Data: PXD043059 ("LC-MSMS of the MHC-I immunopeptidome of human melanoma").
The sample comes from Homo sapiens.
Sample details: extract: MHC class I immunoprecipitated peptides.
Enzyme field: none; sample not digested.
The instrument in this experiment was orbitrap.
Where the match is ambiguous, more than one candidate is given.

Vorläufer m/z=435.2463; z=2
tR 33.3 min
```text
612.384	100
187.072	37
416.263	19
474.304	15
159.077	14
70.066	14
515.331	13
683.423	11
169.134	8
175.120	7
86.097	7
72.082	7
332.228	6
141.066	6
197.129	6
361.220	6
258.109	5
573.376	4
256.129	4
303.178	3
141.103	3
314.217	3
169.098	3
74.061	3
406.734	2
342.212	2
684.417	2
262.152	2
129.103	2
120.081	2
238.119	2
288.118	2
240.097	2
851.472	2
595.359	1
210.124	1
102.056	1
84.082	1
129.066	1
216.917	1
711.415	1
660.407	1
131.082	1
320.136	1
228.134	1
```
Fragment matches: 612.384 y5 | 187.072 b2 | 416.263 y3 | 159.077 a2 | 70.066 imm P | 515.331 y4 | 683.423 y6 | 169.134 internal PV-CO | 175.120 y1 | 86.097 imm L/I | 72.082 imm V | 197.129 internal PV | 258.109 b3 | 303.178 y2 | 141.103 internal AP-CO | 169.098 internal AP | 406.734 y7^2 | 342.212 y6^2 | 240.097 b3-H2O | 595.359 y5-NH3 | 102.056 imm E
Matches: {"GEAPVIQR": "very strong"}
Theoretical neutral mass: 868.4767 Da
Precursor error: +1.6 ppm
Cleavages seen: 7 of 7
From protein: Golgi-specific brefeldin A-resistance guanine nucleotide exchange factor 1 (GBF1, Q92538)
Observed mass: 868.478 Da